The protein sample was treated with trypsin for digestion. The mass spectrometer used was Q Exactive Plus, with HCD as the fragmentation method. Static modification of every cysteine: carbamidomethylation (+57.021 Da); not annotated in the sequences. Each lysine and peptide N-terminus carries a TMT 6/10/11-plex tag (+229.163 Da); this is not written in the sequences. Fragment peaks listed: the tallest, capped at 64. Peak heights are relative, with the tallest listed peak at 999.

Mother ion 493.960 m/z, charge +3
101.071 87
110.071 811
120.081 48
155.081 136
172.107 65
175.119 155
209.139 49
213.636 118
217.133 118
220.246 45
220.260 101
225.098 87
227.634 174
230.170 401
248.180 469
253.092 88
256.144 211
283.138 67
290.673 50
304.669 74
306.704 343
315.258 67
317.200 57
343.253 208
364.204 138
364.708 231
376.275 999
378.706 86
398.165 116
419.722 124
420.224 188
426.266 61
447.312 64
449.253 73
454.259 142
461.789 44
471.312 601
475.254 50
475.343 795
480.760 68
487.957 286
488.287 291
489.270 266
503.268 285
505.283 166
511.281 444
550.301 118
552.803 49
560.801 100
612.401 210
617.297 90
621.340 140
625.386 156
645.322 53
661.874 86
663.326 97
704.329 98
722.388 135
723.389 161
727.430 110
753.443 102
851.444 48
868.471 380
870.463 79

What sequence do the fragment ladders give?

A neutral mass of 1478.858 Da follows from the precursor at m/z 493.960 with charge 3+.

y ladder, starting at 19.018 for water plus a proton, read from the C-terminus:
y1 376.275: +357.257 = K(+229.16)
y2 475.343: +99.068 = V
y3 612.401: +137.058 = H
y4 727.430: +115.029 = D
MH+ - last y ion: 752.44 = an unassigned stretch

b ladder, read from the N-terminal end, beginning with a proton (1.007):
b1 343.253: +342.246 = L/I with the terminal +229.16
b2 471.312: +128.059 = Q
b4 625.386: +154.074 = a mass that would fit G + P
b5 753.443: +128.057 = Q
b6 868.471: +115.028 = D
Delta (MH+ - H2O - last b): 593.38 = an unassigned stretch

Combined: LQ<gap 154.074>QDHVK. These steps give only the mass of each gap. L = Leu or Ile.

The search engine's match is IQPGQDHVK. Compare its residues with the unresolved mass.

The gap of 154.074 is PG, calculated 154.074.
The peptide's calculated mass is 1478.861 Da.

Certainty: confident, 99%
Matched peaks:
  101.071 imm Q
  110.071 imm H
  155.081 int PG
  225.098 int DH-CO
  230.170 whole tag
  253.092 int DH
  283.138 int QPG
  306.704 y3++
  315.258 a1
  343.253 b1
  376.275 y1
  398.165 int PGQD
  471.312 b2
  475.343 y2
  487.957 p-H2O+++
  488.287 p-NH3+++
  503.268 b7++
  505.283 y7++
  552.803 b8++
  560.801 y8-NH3++
  612.401 y3
  625.386 b4
  727.430 y4
  753.443 b5
  851.444 b6-NH3
  868.471 b6